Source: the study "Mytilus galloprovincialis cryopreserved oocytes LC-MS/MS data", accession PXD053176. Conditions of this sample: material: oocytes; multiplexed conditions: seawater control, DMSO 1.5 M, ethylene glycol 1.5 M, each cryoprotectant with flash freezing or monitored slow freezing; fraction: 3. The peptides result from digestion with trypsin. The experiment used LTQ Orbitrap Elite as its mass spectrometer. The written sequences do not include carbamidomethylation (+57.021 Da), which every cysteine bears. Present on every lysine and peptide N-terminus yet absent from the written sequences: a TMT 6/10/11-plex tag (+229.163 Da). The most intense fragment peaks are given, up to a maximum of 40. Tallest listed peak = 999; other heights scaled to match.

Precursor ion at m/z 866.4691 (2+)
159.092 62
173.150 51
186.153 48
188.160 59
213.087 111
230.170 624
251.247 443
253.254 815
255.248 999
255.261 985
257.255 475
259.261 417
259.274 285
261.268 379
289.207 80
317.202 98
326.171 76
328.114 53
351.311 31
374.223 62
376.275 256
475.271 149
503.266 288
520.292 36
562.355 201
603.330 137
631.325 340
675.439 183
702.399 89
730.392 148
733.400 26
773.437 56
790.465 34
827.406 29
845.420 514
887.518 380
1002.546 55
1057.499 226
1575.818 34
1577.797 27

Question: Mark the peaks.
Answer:
  230.170 tag ion
  845.420 b_6
  887.518 y_5
  631.325 b_4
  503.266 b_3
  376.275 y_1
  1057.499 b_8
  562.355 y_2
  675.439 y_3
  475.271 a_3
  730.392 b_5
  603.330 a_4
  317.202 b_1
  702.399 a_5
  289.207 a_1
  326.171 int. PDL
  159.092 Imm-W
  374.223 b_2
  773.437 y_4-NH3
  1002.546 y_6
  328.114 int. DPD
  790.465 y_4
  827.406 b_6-H2O

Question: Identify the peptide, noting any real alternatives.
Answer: SGEQVDPDLWK
Posterior probability: 0.99

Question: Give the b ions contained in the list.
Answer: b1, b2, b3, b4, b5, b6 and b8.

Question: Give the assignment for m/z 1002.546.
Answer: The peak at m/z 1002.546 belongs to y_6, i.e. the last 6 residues (DPDLWK), charge 1+.

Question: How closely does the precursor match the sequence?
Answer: Theoretical m/z = 866.4695, thus error = -0.5 ppm.